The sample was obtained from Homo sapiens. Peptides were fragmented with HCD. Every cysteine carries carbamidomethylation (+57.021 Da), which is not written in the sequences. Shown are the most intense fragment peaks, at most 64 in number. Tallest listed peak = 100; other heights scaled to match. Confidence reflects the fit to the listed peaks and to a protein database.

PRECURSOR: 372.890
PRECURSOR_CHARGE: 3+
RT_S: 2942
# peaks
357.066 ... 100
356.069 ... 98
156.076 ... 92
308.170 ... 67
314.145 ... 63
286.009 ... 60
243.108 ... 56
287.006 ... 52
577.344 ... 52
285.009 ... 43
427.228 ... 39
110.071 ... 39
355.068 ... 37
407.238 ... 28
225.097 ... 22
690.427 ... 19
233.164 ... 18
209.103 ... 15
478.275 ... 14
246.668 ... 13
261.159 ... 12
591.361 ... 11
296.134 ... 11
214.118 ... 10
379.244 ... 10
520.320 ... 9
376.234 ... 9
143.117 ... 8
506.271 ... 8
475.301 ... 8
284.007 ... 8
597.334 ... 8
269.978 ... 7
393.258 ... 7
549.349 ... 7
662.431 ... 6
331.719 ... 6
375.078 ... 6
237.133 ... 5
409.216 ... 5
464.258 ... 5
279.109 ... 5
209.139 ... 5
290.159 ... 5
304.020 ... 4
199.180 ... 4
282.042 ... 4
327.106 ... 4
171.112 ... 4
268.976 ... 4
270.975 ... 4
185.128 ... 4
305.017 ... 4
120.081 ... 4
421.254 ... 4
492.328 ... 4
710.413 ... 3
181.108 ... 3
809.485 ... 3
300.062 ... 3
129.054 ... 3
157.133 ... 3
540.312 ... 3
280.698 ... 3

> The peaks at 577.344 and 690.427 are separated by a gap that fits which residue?
The gap comes to 113.083. The residue that fits is leucine or isoleucine (L/I), residue mass 113.084.

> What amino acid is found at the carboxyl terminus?
That is histidine (H).

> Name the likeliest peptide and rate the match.
VAHVIGLLASH
Estimated confidence: fairly high, 90%

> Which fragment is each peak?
{"y1": 156.08, "b3": 308.17, "y3": 314.15, "y2": 243.11, "b6": 577.34, "y4": 427.23, "imm(H)": 110.07, "b4": 407.24, "y2-H2O": 225.10, "b7": 690.43, "internal AH": 209.10, "y3-H2O": 296.13, "y4^2+": 214.12, "a4": 379.24, "b5": 520.32, "a2": 143.12, "y6": 597.33, "b8-H2O^2+": 393.26, "a6": 549.35, "a7": 662.43, "internal HV": 237.13, "y4-H2O": 409.22, "internal HV-CO": 209.14, "b3-H2O": 290.16, "b2": 171.11, "internal LA": 185.13, "internal AHVI": 421.25, "a5": 492.33, "y7": 710.41, "internal AH-CO": 181.11, "y8": 809.49, "internal LA-CO": 157.13, "y5": 540.31}

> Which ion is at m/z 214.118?
At m/z 214.118 the ion is y4^2+, which denotes the last 4 residues (LASH), charge 2+.

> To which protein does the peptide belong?
Serine/threonine-protein kinase ULK4 (ULK4, Q96C45), residues 530 to 540.